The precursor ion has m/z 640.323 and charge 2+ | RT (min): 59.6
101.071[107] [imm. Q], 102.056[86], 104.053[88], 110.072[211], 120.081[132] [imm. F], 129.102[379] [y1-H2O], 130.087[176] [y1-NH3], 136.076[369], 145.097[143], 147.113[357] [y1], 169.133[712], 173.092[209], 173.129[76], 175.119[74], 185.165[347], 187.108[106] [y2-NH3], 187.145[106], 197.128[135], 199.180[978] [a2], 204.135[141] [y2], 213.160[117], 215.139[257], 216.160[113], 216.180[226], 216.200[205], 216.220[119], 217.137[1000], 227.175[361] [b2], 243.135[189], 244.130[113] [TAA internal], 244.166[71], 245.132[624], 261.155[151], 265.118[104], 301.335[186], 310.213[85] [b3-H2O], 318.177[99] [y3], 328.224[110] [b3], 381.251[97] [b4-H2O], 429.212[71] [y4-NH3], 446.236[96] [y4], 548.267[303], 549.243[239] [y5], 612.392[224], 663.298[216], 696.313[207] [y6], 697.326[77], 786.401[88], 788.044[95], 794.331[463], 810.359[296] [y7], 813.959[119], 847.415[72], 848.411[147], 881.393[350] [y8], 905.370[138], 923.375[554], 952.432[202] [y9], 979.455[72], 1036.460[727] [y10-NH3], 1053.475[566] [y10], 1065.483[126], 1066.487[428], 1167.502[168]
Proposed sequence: LITAANFCQNGK (0.90)
Calculated monoisotopic mass: 1278.6391 Da
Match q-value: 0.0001
Protein match: WD repeat-containing protein 44 (Wdr44, Q6NVE8)
Position in protein: 696-707
Species: Mus musculus
Neutral mass: 1278.631 Da
Order taken from the database: none
Probable co-eluting peptide: LMIEMDGTENK, charge 2, m/z 640.80; its peaks: 245.132 (b2), 261.155 (y2), 548.267 (y5), 663.298 (y6), 794.331 (y7), 923.375 (y8), 1167.502 (y10)

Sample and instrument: The material is from Mus musculus. Sample details: strain: C57BL/10J; extract: SDS lysate, MED FASP LysC and trypsin digest. Peptides were generated by digestion with trypsin. Mass spectrometer: Q Exactive HF. Fragmentation method: HCD.